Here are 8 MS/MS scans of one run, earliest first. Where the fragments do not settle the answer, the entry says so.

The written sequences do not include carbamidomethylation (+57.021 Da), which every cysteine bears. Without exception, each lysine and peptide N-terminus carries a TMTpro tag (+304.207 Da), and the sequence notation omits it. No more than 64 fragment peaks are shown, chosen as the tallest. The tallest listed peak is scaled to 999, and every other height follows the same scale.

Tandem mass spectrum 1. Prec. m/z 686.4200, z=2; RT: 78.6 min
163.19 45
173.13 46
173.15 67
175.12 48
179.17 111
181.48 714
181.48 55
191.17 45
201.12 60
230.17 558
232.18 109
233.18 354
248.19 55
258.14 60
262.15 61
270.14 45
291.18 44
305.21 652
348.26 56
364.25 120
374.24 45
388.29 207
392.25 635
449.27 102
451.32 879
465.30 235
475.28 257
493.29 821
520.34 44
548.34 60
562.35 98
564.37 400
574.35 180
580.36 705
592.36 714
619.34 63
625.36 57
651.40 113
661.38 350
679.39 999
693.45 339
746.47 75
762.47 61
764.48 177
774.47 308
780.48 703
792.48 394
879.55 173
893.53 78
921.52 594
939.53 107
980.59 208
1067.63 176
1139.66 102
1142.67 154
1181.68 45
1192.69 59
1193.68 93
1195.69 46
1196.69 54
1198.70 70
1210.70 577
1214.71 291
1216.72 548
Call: STVSIEK [0.99]
Order not fixed by the main ion series: none
Fragment assignments:
- int TV-CO, 173.13
- int TV, 201.12
- intact tag, 305.21
- a1, 364.25
- b1, 392.25
- y1, 451.32
- a2, 465.30
- b2-H2O, 475.28
- b2, 493.29
- y2-H2O, 562.35
- a3, 564.37
- b3-H2O, 574.35
- y2, 580.36
- b3, 592.36
- a4, 651.40
- b4-H2O, 661.38
- b4, 679.39
- y3, 693.45
- y4-H2O, 762.47
- a5, 764.48
- b5-H2O, 774.47
- y4, 780.48
- b5, 792.48
- y5, 879.55
- a6, 893.53
- b6, 921.52
- y6, 980.59

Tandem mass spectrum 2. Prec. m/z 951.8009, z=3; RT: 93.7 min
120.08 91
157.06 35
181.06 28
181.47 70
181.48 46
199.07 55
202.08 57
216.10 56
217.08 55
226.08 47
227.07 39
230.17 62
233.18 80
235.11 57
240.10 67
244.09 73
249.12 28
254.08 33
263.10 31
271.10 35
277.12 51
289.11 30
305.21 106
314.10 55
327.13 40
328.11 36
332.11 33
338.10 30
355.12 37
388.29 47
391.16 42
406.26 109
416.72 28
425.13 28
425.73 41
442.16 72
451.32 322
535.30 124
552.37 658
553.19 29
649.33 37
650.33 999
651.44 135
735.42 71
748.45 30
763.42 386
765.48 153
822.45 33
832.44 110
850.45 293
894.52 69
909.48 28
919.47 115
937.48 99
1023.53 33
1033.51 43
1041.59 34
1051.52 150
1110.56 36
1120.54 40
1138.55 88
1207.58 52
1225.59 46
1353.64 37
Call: TEDISSNSSQQDTDFENVTK [0.99]
Order not fixed by the main ion series: Q11-D14
Fragment assignments:
- imm F, 120.08
- int DT-H2O, 199.07
- int SN, 202.08
- int SQ, 216.10
- int DT, 217.08
- int DF-CO, 235.11
- int QD, 244.09
- int FE-CO, 249.12
- int DF, 263.10
- int SSN-H2O, 271.10
- int FE, 277.12
- int SSN, 289.11
- intact tag, 305.21
- int DTD-H2O, 314.10
- int DTD, 332.11
- int FEN, 391.16
- b1, 406.26
- y1, 451.32
- b2, 535.30
- y2, 552.37
- b3, 650.33
- y3, 651.44
- a4, 735.42
- y4-NH3, 748.45
- b4, 763.42
- y4, 765.48
- a5, 822.45
- b5-H2O, 832.44
- b5, 850.45
- y5, 894.52
- a6, 909.48
- b6-H2O, 919.47
- b6, 937.48
- a7, 1023.53
- b7-H2O, 1033.51
- y6, 1041.59
- b7, 1051.52
- a8, 1110.56
- b8-H2O, 1120.54
- b8, 1138.55
- b9-H2O, 1207.58
- b9, 1225.59
- b10, 1353.64

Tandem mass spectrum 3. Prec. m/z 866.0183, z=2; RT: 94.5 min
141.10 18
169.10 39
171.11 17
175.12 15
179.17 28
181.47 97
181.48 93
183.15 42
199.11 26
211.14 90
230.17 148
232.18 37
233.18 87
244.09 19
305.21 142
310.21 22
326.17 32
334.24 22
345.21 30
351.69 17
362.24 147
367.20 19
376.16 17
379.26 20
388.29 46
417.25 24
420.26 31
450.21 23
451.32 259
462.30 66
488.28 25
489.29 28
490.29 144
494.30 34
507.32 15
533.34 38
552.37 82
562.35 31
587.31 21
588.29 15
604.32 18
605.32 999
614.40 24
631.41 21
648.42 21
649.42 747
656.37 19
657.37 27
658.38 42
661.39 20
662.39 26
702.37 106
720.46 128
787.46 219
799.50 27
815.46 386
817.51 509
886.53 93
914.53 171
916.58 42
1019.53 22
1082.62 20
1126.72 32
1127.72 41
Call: GQDPLVPAPTK [0.99]
Order not fixed by the main ion series: none
Fragment assignments:
- int PA-CO, 141.10
- int PA, 169.10
- int PT-CO, 171.11
- int PL-CO, 183.15
- int PT, 199.11
- int PL, 211.14
- int QD, 244.09
- intact tag, 305.21
- int PLV, 310.21
- int DPL, 326.17
- a1, 334.24
- b1, 362.24
- int PAPT, 367.20
- y1, 451.32
- a2, 462.30
- b2, 490.29
- y2, 552.37
- b3-H2O, 587.31
- b3-NH3, 588.29
- b3, 605.32
- y3-H2O, 631.41
- y3, 649.42
- b4, 702.37
- y4, 720.46
- a5, 787.46
- y5-H2O, 799.50
- b5, 815.46
- y5, 817.51
- a6, 886.53
- b6, 914.53
- y6, 916.58
- b8, 1082.62
- y8, 1126.72
- y8 isotope, 1127.72

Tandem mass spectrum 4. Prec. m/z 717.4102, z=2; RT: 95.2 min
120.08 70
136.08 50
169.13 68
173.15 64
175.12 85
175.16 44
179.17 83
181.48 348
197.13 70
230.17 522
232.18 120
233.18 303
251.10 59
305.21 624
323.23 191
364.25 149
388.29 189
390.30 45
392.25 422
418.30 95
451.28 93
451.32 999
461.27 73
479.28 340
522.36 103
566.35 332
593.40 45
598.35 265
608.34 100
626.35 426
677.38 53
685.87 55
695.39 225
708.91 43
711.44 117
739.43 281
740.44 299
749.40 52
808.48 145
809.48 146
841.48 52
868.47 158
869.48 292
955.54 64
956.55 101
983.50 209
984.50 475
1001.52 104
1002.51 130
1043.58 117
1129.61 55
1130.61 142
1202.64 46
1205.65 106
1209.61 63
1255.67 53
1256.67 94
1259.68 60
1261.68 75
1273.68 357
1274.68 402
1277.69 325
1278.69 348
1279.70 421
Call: SSFLEDK [0.99]
Order not fixed by the main ion series: none
Fragment assignments:
- imm F, 120.08
- intact tag, 305.21
- a1, 364.25
- b1, 392.25
- a2, 451.28
- y1, 451.32
- b2-H2O, 461.27
- b2, 479.28
- y2, 566.35
- a3, 598.35
- b3-H2O, 608.34
- b3, 626.35
- y3-H2O, 677.38
- y3, 695.39
- a4, 711.44
- b4, 739.43
- y4, 808.48
- y4 isotope, 809.48
- b5, 868.47
- y5, 955.54
- b6, 983.50

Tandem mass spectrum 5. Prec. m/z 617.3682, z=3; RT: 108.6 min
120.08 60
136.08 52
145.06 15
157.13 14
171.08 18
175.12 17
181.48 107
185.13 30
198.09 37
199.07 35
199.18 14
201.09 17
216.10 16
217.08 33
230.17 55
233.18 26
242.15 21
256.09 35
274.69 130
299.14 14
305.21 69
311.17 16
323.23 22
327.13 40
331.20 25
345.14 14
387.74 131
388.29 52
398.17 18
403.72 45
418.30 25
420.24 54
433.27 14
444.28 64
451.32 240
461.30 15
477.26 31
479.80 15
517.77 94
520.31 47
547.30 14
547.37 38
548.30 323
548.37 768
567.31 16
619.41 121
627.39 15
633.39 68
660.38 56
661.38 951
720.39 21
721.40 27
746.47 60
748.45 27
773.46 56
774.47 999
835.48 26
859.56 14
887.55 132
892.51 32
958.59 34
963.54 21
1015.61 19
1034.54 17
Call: DGALLIAGSEAPK [0.99]
Order not fixed by the main ion series: none
Fragment assignments:
- int GS, 145.06
- int AL-CO, 157.13
- int AL, 185.13
- int AGS-H2O, 198.09
- int SE-H2O, 199.07
- int EA, 201.09
- int AGS, 216.10
- int SE, 217.08
- int GAL, 242.15
- y2++, 274.69
- intact tag, 305.21
- int AGSE, 345.14
- b1, 420.24
- y1, 451.32
- b2, 477.26
- a3, 520.31
- b3, 548.30
- y2, 548.37
- y3, 619.41
- a4, 633.39
- b4, 661.38
- a5, 746.47
- y4, 748.45
- b5, 774.47
- y5, 835.48
- a6, 859.56
- b6, 887.55
- y6, 892.51
- b7, 958.59
- y7, 963.54
- b8, 1015.61

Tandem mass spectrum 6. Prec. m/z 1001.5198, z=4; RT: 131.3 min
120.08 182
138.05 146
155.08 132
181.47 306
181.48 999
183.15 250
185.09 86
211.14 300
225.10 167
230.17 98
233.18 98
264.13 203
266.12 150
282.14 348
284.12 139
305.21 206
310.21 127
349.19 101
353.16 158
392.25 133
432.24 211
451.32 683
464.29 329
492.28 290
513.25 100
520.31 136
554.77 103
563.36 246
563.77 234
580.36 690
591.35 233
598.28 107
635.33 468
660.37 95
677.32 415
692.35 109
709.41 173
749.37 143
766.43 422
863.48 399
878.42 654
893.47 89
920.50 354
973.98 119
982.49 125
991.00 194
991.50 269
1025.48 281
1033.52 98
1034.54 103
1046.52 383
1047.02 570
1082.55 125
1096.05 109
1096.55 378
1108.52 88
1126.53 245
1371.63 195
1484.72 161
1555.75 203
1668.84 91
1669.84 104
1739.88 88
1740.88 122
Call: SQDGGEFTSTGLALASHQVPPSPLVSTNGPGEEK [0.99]
Order not fixed by the main ion series: S9-G11, S16-H17, P20-T27
Fragment assignments:
- imm F, 120.08
- int GP, 155.08
- int PL-CO, 183.15
- int PS, 185.09
- int PL, 211.14
- int SH, 225.10
- int PPS-H2O, 264.13
- int HQ, 266.12
- int PPS, 282.14
- int PGE, 284.12
- intact tag, 305.21
- int PLV, 310.21
- int SHQ, 353.16
- b1, 392.25
- y5++, 432.24
- y1, 451.32
- int PPSPL, 492.28
- b2, 520.31
- y2, 580.36
- int PPSPLV, 591.35
- b3, 635.33
- b4, 692.35
- y3, 709.41
- b5, 749.37
- y4, 766.43
- y5, 863.48
- b6, 878.42
- y6, 920.50
- b17++, 982.49
- b7, 1025.48
- y7, 1034.54
- b18++, 1046.52
- b18++ isotope, 1047.02
- b19++, 1096.05
- b8-H2O, 1108.52
- b8, 1126.53
- b11, 1371.63
- b12, 1484.72
- b13, 1555.75
- b14, 1668.84
- b14 isotope, 1669.84
- b15, 1739.88
- b15 isotope, 1740.88

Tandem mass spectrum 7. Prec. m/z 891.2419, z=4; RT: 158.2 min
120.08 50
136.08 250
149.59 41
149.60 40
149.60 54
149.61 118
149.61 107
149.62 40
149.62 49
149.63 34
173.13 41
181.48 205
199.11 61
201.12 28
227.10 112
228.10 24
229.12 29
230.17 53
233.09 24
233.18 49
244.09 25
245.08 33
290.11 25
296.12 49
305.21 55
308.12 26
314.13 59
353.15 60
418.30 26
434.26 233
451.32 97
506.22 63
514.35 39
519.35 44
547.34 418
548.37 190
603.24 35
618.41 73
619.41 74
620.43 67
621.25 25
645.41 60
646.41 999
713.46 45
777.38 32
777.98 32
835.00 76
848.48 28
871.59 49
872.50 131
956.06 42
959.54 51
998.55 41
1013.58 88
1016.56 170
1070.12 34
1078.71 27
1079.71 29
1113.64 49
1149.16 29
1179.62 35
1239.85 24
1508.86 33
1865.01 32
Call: ETLPDSGFSANIEDINEADLVRPLLPK [0.90]
Order not fixed by the main ion series: T2-N11, E13-I15, A18-D19, L20-V21, P23-L25
Fragment assignments:
- imm F, 120.08
- intact tag, 305.21
- b1, 434.26
- y1, 451.32
- y6++, 514.35
- y2, 548.37
- y8++, 620.43
- y10++, 713.46
- y11++, 777.98
- y12++, 835.00
- y5, 871.59
- y15++, 1013.58
- y16++, 1070.12
- y8, 1239.85

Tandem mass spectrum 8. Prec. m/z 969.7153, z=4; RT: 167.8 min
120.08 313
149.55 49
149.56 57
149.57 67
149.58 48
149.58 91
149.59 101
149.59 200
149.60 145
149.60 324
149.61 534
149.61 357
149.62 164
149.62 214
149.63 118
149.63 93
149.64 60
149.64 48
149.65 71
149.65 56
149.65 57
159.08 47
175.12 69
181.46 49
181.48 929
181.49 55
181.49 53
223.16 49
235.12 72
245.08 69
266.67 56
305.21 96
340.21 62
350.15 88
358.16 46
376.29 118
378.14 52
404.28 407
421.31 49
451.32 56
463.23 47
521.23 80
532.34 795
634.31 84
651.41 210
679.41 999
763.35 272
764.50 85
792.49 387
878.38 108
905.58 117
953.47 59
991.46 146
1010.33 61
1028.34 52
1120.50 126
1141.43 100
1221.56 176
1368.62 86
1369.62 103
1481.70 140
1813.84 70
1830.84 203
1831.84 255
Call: VQFILGTEDDDEEHIPHDLFTELDEICWR [0.50] / VQFILGTEDDDEEHLPHDLFTELDEICWR [0.50]
Fragment assignments, assuming the first:
- imm F, 120.08
- int GT, 159.08
- y1, 175.12
- int PH, 235.12
- int ED, 245.08
- intact tag, 305.21
- int PHD, 350.15
- int ELD, 358.16
- a1, 376.29
- b1, 404.28
- int IPHD, 463.23
- y3, 521.23
- b2, 532.34
- y4, 634.31
- a3, 651.41
- b3, 679.41
- y5, 763.35
- a4, 764.50
- b4, 792.49
- y6, 878.38
- b5, 905.58
- y7, 991.46
- y8, 1120.50
- y9, 1221.56
- y10, 1368.62
- y10 isotope, 1369.62
- y11, 1481.70
- y14, 1830.84
- y14 isotope, 1831.84

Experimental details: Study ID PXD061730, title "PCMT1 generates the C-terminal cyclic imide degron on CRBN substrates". The study's record names Homo sapiens and Mus musculus. Urea lysis, reduction and alkylation, methanol-chloroform precipitation, Lys-C/trypsin digestion, TMTpro 16-plex labelling, high-pH reverse-phase fractionation into 20 pooled fractions, LC-MS/MS on an Orbitrap Eclipse. Protease: trypsin. Fragmentation was carried out by HCD, with Orbitrap Eclipse as the instrument.